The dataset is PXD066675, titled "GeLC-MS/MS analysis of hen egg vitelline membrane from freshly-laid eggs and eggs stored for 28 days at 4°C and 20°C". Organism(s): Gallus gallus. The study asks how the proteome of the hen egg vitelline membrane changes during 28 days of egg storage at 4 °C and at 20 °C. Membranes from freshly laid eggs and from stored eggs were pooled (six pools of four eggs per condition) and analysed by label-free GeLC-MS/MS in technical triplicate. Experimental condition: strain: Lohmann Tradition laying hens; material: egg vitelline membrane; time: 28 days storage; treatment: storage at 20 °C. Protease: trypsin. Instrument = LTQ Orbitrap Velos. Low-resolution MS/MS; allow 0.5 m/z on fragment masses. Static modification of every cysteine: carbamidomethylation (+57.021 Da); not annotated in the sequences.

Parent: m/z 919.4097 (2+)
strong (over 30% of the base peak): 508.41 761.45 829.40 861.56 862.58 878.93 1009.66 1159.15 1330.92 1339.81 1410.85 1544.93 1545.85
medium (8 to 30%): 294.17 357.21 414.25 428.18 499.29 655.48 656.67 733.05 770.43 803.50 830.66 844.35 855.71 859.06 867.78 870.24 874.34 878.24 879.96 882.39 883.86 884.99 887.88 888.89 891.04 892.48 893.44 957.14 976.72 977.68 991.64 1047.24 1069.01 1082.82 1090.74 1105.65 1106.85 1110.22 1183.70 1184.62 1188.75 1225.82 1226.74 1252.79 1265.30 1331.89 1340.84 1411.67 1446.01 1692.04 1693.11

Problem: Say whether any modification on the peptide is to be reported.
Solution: Yes, the peptide carries acetylation on the N-terminus and oxidation on M8.

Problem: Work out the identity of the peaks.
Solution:
- 976.72: y7
- 1105.65: y8 +E
- 1252.79: y9 +M(+15.99)
- 1339.81: y10 +S
- 1410.85: y11 +A
- 870.24: y15++
- 1009.66: b10
- 1544.93: b14
- 1692.04: b15 +F
- 991.64: b10-H2O
- 977.68: y7 13C
- 1106.85: y8 13C
- 1340.84: y10 13C
- 1411.67: y11 13C
- 1545.85: b14 13C
- 1693.11: b15 13C

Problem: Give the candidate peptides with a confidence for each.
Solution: (+42.01)-GSIGAASM(+15.99)EFCFDIFK (prob. 0.99)

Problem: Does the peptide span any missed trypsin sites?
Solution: Count: 0.

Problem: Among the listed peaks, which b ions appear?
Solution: b10, b14 and b15.